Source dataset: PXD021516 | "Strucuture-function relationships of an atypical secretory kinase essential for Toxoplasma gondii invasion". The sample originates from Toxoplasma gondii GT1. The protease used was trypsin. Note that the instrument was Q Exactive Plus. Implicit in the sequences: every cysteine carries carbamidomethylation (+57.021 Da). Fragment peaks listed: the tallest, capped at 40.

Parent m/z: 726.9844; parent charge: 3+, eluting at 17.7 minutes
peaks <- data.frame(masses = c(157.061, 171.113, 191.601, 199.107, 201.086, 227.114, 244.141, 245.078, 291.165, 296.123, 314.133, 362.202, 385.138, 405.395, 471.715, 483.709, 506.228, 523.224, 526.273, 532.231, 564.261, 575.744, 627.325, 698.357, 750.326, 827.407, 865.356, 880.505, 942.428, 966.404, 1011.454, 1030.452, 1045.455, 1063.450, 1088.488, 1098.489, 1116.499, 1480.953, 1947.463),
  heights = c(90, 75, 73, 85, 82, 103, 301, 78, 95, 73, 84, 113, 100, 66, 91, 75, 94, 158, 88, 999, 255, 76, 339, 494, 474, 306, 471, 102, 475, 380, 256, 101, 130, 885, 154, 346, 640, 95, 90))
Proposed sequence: SRPNATAEDSSPTDGESDASGK [99%]
Modified residues: none
Molecular formula: C84H135N27O41
Calculated mass: 2177.9309 Da
Mass error: +0.2 ppm
Bonds covered: 14 of 21
Protein: Toxolysin TLN4 (TGGT1_206510, S7UUS1)
Protein's organism: Toxoplasma gondii
Measured neutral mass: 2177.931 Da
Order not fixed by the main ion series: S1-R2, P3-A5, G15-E16, S17-D18, S20-K22
Fragment matches:
y11^2+	532.231
y11	1063.450
b11	1116.499
b7	698.357
b9	942.428
y8	750.326
y9	865.356
y10	966.404
b11-H2O	1098.489
b6	627.325
b8	827.407
b2	244.141
b10-H2O	1011.454
y6	564.261
y11-H2O^2+	523.224
y11-H2O	1045.455
y4	362.202
b2-NH3	227.114
y3	291.165
b10-H2O^2+	506.228
b9^2+	471.715
b5	526.273
int(PT)	199.107
int(PTD)	314.133
int(AE)	201.086
int(ED)	245.078
y12^2+	575.744
y10^2+	483.709
int(PT-CO)	171.113
int(PTD-H2O)	296.123